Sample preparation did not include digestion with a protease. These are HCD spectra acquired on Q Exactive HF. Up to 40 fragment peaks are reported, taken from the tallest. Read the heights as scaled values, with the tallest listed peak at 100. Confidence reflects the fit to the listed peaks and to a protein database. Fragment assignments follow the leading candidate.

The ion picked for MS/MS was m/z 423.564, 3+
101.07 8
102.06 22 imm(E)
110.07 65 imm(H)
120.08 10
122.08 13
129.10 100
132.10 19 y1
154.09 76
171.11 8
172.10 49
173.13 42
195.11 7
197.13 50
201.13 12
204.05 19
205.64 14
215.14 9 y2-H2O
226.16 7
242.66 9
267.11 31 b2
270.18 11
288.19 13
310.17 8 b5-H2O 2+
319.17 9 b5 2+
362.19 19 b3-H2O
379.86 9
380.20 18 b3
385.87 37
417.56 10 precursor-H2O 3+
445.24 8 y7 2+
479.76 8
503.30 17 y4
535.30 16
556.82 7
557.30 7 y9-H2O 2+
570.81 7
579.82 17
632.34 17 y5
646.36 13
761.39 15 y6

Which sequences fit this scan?
1) HELKEENRTL 99%

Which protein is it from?
BLOC-2 complex member HPS3 (HPS3, Q969F9), residues 925 to 934.

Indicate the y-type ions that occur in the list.
y1, y4, y5, y6 and y7.

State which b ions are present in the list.
b2, b3 and b5.